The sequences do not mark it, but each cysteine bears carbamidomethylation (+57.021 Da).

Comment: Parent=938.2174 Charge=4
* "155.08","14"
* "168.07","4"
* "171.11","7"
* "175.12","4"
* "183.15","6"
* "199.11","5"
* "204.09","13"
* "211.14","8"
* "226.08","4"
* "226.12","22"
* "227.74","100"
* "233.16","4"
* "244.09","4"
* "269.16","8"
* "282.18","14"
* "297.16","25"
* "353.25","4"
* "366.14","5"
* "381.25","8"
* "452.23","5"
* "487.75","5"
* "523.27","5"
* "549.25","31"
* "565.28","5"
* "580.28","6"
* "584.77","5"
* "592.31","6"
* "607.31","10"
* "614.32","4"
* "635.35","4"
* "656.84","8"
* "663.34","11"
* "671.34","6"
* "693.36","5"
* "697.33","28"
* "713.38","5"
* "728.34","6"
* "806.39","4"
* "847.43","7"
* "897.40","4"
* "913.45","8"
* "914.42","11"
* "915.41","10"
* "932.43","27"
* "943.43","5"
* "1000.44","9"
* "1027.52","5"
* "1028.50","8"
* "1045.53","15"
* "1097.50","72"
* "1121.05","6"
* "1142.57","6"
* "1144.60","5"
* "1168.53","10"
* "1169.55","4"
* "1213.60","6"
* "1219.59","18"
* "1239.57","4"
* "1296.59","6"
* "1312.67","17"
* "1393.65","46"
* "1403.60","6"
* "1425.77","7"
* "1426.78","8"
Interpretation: ENSGSSSIGIPIAVPTPSPPTAGPAAPGAAPGSQYGTMTR - high
Modifications: none | Calculated monoisotopic mass: 3748.8367 Da | Precursor mass error: +1.0 ppm | Explained intensity: 59% | Backbone bonds with an ion: 16 of 39 | Neutral mass: 3748.840 Da | Order not fixed by the main ion series: E1-N2, S3-I10, P11-I12, P15-S18, P19-A26, S33-Q34, G36-T39
Peak annotations:
- 155.08: int. GP
- 171.11: int. IG
- 175.12: y1
- 183.15: int. IP-28
- 199.11: int. PT
- 211.14: int. IP
- 226.08: b2-18
- 226.12: int. AGP
- 244.09: b2
- 282.18: int. PIA
- 297.16: int. AGPA
- 381.25: int. IGIP
- 549.25: y10^2
- 565.28: y5
- 584.77: y11^2
- 697.33: y14^2
- 728.34: y6
- 914.42: b10-18
- 932.43: b10
- 943.43: y8
- 1000.44: y9
- 1028.50: y22^2
- 1097.50: y10
- 1142.57: b12
- 1168.53: y11
- 1213.60: b13
- 1219.59: y26^2
- 1239.57: y12
- 1296.59: y13
- 1312.67: b14
- 1393.65: y14

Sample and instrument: Cleaved with trypsin. Frag. method: HCD.